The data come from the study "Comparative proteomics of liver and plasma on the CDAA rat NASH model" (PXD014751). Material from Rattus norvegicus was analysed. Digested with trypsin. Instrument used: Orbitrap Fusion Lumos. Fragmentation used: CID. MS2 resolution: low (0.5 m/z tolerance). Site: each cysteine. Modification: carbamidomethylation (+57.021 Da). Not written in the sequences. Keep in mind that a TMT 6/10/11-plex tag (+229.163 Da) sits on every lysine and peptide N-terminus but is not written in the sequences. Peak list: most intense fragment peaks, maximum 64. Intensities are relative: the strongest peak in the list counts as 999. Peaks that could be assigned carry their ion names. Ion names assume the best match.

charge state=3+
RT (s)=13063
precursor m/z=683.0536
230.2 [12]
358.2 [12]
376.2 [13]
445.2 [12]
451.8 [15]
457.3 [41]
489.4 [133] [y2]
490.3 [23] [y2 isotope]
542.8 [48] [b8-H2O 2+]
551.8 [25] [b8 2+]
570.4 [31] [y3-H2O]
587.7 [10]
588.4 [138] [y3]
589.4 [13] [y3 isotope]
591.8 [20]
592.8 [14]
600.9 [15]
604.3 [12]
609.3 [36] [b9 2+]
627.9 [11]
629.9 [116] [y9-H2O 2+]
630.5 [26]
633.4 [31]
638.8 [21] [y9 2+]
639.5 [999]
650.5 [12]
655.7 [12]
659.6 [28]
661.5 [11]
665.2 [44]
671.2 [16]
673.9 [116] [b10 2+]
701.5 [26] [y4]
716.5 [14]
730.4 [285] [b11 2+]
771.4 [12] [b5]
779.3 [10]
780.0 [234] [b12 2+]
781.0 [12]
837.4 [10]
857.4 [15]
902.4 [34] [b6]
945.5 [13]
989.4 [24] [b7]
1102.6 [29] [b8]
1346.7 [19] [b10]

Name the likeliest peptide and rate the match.
ALENNMSLDEIVKL
Conf.: 99%

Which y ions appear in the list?
y2, y3, y4 and y9.

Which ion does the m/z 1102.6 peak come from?
The peak at m/z 1102.6 is the ion b8, which here means the first 8 residues (ALENNMSL), charge 1+.